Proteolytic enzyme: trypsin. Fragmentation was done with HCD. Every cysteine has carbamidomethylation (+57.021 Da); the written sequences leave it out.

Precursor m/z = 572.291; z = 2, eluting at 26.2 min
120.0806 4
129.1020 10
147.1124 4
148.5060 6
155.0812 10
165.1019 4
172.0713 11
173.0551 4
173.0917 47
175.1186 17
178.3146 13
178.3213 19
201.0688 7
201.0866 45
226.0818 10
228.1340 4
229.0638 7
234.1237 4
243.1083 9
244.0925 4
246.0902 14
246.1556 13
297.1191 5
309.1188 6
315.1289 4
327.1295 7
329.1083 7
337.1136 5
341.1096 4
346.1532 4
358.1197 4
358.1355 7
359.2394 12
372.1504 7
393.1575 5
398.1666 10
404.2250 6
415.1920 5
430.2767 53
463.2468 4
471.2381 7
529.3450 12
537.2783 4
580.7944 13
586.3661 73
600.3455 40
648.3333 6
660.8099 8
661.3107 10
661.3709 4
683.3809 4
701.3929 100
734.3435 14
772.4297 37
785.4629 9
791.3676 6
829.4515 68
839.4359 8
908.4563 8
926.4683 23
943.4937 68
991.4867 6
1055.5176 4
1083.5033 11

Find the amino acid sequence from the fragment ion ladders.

For the precursor at m/z 572.291 in charge state 2+, the neutral mass is 1142.567 Da.

y series (read from the C-terminus; start 19.018, water plus a proton):
y1 175.1186: +156.1008 = R
y2 246.1556: +71.0370 = A
y3 359.2394: +113.0838 = L/I
y4 430.2767: +71.0373 = A
y5 529.3450: +99.0683 = V
y6 586.3661: +57.0211 = G
y7 701.3929: +115.0268 = D
y8 772.4297: +71.0368 = A
y9 829.4515: +57.0218 = G
y10 943.4937: +114.0422 = N
Remaining mass between the last y ion and MH+: 200.08 = a gap that may be A + E (this step gives no order)

b fragments, read from the N-terminus, starting with one proton (1.007):
b2 201.0866: +200.0793 = a gap that may be A + E (this step gives no order)
b3 315.1289: +114.0423 = N
b4 372.1504: +57.0215 = G

These singly charged ions give only part of the sequence: <gap 200.0793>NGADGVALAR. I and L are not distinguished.

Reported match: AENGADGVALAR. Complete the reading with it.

- AE: calculated 200.080, observed 200.0793
The whole peptide comes to 1142.568 Da, against 1142.567 measured.

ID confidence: 0.99
Peak identities: y1 = 175.1186; y2 = 246.1556; y3 = 359.2394; y4 = 430.2767; y5 = 529.3450; y6 = 586.3661; y7 = 701.3929; y8 = 772.4297; y9 = 829.4515; y10 = 943.4937; b2 = 201.0866; b3 = 315.1289; b4 = 372.1504; y7-H2O = 683.3809; y10-NH3 = 926.4683; y10-H2O++ = 463.2468; y11-NH3 = 1055.5176; b3-H2O = 297.1191; a2 = 173.0917; int. NG = 172.0713; int. DG = 173.0551; int. EN-H2O = 226.0818; int. GVA = 228.1340; int. NGA = 243.1083; int. EN = 244.0925; int. NGAD = 358.1355